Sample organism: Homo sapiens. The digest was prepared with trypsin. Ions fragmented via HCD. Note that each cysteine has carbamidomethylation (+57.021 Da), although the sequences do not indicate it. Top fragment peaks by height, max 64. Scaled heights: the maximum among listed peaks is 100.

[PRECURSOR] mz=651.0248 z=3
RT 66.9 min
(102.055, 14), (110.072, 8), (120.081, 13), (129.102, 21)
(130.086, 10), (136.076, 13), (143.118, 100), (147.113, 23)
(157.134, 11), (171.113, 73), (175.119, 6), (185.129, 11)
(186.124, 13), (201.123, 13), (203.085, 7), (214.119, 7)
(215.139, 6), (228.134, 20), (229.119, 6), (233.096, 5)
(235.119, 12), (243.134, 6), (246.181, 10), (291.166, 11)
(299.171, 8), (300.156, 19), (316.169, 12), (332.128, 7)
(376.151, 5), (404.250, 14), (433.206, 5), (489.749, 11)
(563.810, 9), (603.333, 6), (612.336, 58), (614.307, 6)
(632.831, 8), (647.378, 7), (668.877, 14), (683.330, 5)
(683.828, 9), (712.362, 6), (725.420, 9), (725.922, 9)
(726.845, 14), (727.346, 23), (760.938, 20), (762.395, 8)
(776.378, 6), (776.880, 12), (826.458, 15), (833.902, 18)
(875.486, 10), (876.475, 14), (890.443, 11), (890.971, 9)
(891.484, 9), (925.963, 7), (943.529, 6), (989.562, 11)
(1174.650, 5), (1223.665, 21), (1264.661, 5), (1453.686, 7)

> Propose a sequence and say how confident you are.
1. GLEMALLPHLHEHNLVK [very strong]

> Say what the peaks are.
102.055 imm(E), 110.072 imm(H), 129.102 y1-H2O, 130.086 y1-NH3, 143.118 a2, 147.113 y1, 157.134 internal AL-CO, 171.113 b2, 185.129 internal AL, 203.085 internal MA, 215.139 internal LE-CO, 228.134 internal NL, 235.119 internal PH, 243.134 internal LE, 246.181 y2, 300.156 b3, 316.169 internal MAL, 332.128 internal EMA, 563.810 y9^2+, 603.333 y10-H2O^2+, 612.336 y10^2+, 614.307 internal PHLHE, 668.877 y11^2+, 725.420 y12^2+, 725.922 y12^2+ M+1, 760.938 y13^2+, 826.458 y14^2+, 876.475 y7, 989.562 y8, 1223.665 y10

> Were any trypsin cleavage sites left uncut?
No, none.

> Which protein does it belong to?
Conserved oligomeric Golgi complex subunit 7 (COG7, P83436), residues 327 to 343.

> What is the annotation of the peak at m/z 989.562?
The m/z 989.562 peak is y8, meaning the last 8 residues (LHEHNLVK), charge 1+.